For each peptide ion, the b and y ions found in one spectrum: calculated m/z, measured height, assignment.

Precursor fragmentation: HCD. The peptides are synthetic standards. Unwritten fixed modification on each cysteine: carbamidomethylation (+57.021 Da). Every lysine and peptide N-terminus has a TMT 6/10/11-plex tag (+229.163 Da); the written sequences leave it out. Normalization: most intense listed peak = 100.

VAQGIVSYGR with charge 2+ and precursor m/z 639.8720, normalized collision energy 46
175.119 53 y1+
232.140 16 y2+
329.239 54 b1+
395.204 12 y3+
400.276 35 b2+
482.236 14 y4+
528.334 35 b3+
581.304 9 y5+
585.356 100 b4+
694.388 3 y6+
698.440 41 b5+
751.410 11 y7+
797.508 9 b6+
879.468 6 y8+
884.540 5 b7+
950.505 16 y9+

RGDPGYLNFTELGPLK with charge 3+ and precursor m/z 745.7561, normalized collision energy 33
279.664 44 b3++
293.710 39 y3++
322.221 9 y4++
356.701 2 b5++
376.276 47 y1+
378.763 3 y5++
386.271 6 b1+
438.232 11 b6++
443.293 1 b2+
489.360 15 y2+
494.774 14 b7++
551.796 51 b8++
558.320 61 b3+
586.413 65 y3+
625.330 28 b9++
643.434 100 y4+
675.854 22 b10++
712.394 2 b5+
740.375 63 b11++
756.518 25 y5+
796.917 17 b12++
825.428 16 b13++
839.474 3 y13++
875.457 4 b6+
885.561 9 y6+
986.608 8 y7+
988.541 3 b7+
1102.584 4 b8+
1133.677 2 y8+
1247.720 1 y9+
1249.653 1 b9+

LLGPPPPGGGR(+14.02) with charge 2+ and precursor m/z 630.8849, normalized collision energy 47
189.135 28 y1+
229.130 4 y5++
246.156 3 y2+
277.656 4 y6++
303.178 2 y3+
326.182 1 y7++
343.254 79 b1+
360.199 3 y4+
456.338 23 b2+
457.252 10 y5+
513.360 100 b3+
554.305 13 y6+
610.413 4 b4+
651.357 11 y7+
748.410 8 y8+
805.432 9 y9+
918.516 5 y10+

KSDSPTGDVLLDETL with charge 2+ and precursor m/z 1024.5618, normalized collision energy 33
132.102 2 y1+
233.150 6 y2+
566.324 2 b7++
587.428 5 b1+
623.838 100 b8++
673.372 74 b9++
729.914 77 b10++
786.456 22 b11++
789.487 22 b3+
843.969 55 b12++
876.519 5 b4+
908.491 21 b13++
959.014 7 b14++
1074.620 2 b6+
1131.641 1 b7+
1246.668 9 b8+
1345.736 4 b9+
1458.820 3 b10+